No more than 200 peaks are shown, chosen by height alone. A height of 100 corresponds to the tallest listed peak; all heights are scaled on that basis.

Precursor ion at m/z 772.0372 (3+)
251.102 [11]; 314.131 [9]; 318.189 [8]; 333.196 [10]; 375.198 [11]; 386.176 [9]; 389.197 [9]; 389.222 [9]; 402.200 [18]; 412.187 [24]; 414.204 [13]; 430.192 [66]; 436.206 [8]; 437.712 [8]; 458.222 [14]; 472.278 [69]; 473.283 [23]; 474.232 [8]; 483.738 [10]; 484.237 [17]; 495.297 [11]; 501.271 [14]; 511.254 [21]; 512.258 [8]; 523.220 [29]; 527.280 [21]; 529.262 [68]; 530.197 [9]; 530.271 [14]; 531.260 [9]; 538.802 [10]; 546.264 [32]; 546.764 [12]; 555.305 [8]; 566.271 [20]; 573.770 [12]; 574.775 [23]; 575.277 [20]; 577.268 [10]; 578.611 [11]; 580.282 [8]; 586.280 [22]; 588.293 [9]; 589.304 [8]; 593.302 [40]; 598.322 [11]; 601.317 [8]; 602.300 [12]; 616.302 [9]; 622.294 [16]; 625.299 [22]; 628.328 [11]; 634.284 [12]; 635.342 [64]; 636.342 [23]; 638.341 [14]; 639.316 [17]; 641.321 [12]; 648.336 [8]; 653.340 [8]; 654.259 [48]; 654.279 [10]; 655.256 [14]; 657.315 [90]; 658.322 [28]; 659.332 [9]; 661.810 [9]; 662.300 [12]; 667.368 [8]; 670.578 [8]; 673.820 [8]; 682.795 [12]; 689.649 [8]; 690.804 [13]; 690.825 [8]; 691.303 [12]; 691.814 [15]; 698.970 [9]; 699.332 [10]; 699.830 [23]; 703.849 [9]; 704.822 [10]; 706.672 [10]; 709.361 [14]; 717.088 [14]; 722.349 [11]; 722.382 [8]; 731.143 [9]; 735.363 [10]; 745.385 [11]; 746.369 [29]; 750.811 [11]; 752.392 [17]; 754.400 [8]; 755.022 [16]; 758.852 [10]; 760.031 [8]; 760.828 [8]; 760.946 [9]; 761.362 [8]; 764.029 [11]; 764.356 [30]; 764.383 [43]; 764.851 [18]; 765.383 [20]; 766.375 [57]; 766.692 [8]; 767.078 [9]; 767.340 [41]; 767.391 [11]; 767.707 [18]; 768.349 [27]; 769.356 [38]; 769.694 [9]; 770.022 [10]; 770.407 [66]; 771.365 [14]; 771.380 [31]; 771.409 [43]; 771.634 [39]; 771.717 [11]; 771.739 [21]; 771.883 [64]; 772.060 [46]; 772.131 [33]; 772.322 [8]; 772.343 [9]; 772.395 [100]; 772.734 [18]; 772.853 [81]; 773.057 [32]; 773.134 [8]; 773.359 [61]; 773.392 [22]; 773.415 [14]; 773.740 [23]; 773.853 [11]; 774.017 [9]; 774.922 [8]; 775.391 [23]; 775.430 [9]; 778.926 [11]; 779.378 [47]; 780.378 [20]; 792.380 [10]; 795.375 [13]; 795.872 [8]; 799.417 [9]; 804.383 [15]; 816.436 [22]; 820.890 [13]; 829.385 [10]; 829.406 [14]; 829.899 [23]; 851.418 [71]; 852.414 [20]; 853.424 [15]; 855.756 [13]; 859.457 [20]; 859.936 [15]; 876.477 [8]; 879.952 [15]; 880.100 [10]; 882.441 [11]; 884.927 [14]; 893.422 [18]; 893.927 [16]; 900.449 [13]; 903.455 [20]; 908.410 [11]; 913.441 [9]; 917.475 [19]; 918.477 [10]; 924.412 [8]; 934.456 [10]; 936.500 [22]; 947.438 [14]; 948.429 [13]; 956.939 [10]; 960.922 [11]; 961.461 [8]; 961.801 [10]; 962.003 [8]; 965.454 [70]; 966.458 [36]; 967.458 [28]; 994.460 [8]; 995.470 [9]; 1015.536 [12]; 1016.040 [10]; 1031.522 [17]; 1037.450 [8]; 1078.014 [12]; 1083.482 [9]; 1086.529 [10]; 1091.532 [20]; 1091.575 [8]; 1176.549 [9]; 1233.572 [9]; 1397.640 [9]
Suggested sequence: AATDAVQIFGGNGFNSEYPVEK
Confidence: firm
Runners-up: none
Mods: none
Chemical formula: C103H152N26O35
Precursor error: -0.7 ppm
Explained intensity: 36%
Backbone bonds with an ion: 12 of 21
Observed mass: 2313.090 Da
Order taken from the database: T3-A5, N12-F14, P19-K22
Identified fragments:
ion	m/z
y4	472.278
y5 +Y	635.342
y6 +E	764.383
y7 +S	851.418
y8 +N	965.454
y13	1397.640
y13^2	699.332
y15^2 +IF	829.406
y16^2 +Q	893.422
y20^2	1086.529
b5	430.192
b6 +V	529.262
b7 +Q	657.315
b8 +I	770.407
b9 +F	917.475
b11 +GG	1031.522
y6-H2O	746.369
y8-H2O	947.438
y8-NH3	948.429
y8-H2O^2	474.232
y12-H2O^2	661.810
y12-NH3^2	662.300
y13-NH3^2	690.804
y14-NH3^2	764.356
y15-NH3^2	820.890
y16-NH3^2	884.927
y17-NH3^2	934.456
y20-NH3^2	1078.014
b5-H2O	412.187
b6-H2O	511.254
b7-H2O	639.316
b8-H2O	752.392
b9-NH3	900.449
a5	402.200
a6	501.271
p-NH3^3	766.375
QIF internal	389.222
y4 13C	473.283
b6-H2O 13C	512.258
y5 13C	636.342
b7 13C	658.322
b7 13C2	659.332
y13-NH3^2 13C	691.303
y6 13C	765.383
b8 13C	771.409
y7 13C	852.414
y7 13C2	853.424
y16^2 13C	893.927
b9 13C	918.477
y8 13C	966.458
y8 13C2	967.458

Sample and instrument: The sample was sourced from Adineta vaga. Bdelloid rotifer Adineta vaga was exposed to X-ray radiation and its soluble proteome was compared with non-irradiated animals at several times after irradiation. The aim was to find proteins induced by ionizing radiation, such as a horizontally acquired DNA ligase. The sample: material: whole animal soluble protein extract. The sample was digested using trypsin. The instrument was timsTOF Pro.